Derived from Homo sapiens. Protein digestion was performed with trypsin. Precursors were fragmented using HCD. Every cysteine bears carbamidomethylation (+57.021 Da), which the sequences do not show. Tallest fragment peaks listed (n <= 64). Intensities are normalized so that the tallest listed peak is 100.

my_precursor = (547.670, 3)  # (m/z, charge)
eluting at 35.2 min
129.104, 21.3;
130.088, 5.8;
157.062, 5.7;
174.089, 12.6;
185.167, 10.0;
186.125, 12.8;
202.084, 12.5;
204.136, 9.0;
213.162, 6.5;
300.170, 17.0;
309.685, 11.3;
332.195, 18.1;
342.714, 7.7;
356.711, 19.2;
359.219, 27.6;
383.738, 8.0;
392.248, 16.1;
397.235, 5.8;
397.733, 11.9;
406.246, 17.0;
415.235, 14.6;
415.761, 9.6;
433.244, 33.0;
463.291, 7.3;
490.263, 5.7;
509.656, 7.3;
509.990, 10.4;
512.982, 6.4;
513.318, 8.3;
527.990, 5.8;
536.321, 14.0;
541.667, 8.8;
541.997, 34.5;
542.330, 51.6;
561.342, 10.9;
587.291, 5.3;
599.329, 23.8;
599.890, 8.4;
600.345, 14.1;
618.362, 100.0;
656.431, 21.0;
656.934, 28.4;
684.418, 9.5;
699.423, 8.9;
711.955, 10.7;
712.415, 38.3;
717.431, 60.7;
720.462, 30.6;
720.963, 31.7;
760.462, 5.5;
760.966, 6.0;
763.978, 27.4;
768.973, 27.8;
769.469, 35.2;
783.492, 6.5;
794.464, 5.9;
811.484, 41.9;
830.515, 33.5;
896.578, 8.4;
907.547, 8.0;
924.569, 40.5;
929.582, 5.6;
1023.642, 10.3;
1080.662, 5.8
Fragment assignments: 204.136 is y(2), 332.195 is y(4), 433.244 is y(5), 561.342 is y(6), 618.362 is y(7), 309.685 is y(7)^2, 717.431 is y(8), 359.219 is y(8)^2, 830.515 is y(9), 415.761 is y(9)^2, 929.582 is y(10), 599.890 is y(12)^2, 656.431 is y(13)^2, 720.462 is y(14)^2, 763.978 is y(15)^2, 509.656 is y(15)^3, 202.084 is b(2), 599.329 is b(5), 300.170 is b(5)^2, 712.415 is b(6), 356.711 is b(6)^2, 811.484 is b(7), 406.246 is b(7)^2, 924.569 is b(8), 1023.642 is b(9), 1080.662 is b(10), 129.104 is y(1)-H2O, 130.088 is y(1)-NH3, 186.125 is y(2)-H2O, 415.235 is y(5)-H2O, 699.423 is y(8)-H2O, 711.955 is y(14)-NH3^2, 794.464 is b(7)-NH3, 397.733 is b(7)-NH3^2, 907.547 is b(8)-NH3, 174.089 is a(2), 684.418 is a(6), 783.492 is a(7), 896.578 is a(8), 541.667 is precursor-H2O^3, 541.997 is precursor-NH3^3, 185.167 is internal IV-CO, 213.162 is internal IV, 509.990 is y(15)^3 M+1, 542.330 is precursor-NH3^3 M+1, 656.934 is y(13)^2 M+1, 720.963 is y(14)^2 M+1
Peptide: NSQLRIVLVGKTGAGK
P(correct): 0.99
Modifications: none | Matched intensity: 84% | Bond coverage: 13 of 15 | From protein: GTPase IMAP family member 4 (GIMAP4, Q9NUV9) | Position in protein: 28-43